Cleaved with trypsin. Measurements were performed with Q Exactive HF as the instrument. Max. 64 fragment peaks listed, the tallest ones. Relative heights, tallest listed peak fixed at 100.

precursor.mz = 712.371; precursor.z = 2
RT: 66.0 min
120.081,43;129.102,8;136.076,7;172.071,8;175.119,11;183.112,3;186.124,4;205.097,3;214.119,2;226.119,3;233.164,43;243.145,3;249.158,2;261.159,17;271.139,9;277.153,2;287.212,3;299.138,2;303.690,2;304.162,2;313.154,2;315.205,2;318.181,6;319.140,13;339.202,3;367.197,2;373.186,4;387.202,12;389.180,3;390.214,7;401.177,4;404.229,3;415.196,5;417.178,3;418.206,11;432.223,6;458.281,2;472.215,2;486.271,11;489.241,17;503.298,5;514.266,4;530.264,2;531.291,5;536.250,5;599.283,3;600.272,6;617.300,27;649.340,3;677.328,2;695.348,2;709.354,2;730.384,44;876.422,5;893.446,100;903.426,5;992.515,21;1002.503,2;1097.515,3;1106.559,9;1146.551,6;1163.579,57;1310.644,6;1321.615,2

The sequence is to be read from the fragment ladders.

The precursor, m/z 712.371 with charge state 2+, has neutral mass 1422.727 Da.

y series, C-terminal end first, starting from the mass of water plus a proton (19.018):
y1 175.119: +156.101 = R
y2 304.162: +129.043 = E
y3 418.206: +114.044 = N
y4 489.241: +71.035 = A
y5 617.300: +128.059 = Q
y6 730.384: +113.084 = L/I
y7 893.446: +163.062 = Y
y8 992.515: +99.069 = V
y9 1106.559: +114.044 = N
y10 1163.579: +57.020 = G
y11 1310.644: +147.065 = F
MH+ exceeds the last y ion by 113.09, corresponding to L/I

Stepping through the b ions from the N-terminus, beginning from a proton (1.007):
b2 261.159: +260.152 = a gap that may be F + L/I (this step gives no order)
b3 318.181: +57.022 = G
b4 432.223: +114.042 = N
b5 531.291: +99.068 = V

Match: LFGNVYLQANER, calculated mass 1422.726 Da. Note that the steps do not separate L from I.

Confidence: confident, 99%
Ions assigned: 175.119 = y1 | 304.162 = y2 | 418.206 = y3 | 489.241 = y4 | 617.300 = y5 | 730.384 = y6 | 893.446 = y7 | 992.515 = y8 | 1106.559 = y9 | 1163.579 = y10 | 1310.644 = y11 | 261.159 = b2 | 318.181 = b3 | 432.223 = b4 | 531.291 = b5 | 401.177 = y3-NH3 | 472.215 = y4-NH3 | 599.283 = y5-H2O | 600.272 = y5-NH3 | 876.422 = y7-NH3 | 1146.551 = y10-NH3 | 415.196 = b4-NH3 | 514.266 = b5-NH3 | 677.328 = b6-NH3 | 233.164 = a2 | 404.229 = a4 | 503.298 = a5 | 172.071 = internal GN | 186.124 = internal NV-CO | 205.097 = internal FG | 214.119 = internal NV | 249.158 = internal YL-CO | 271.139 = internal GNV | 277.153 = internal YL | 319.140 = internal FGN | 120.081 = imm(F) | 136.076 = imm(Y)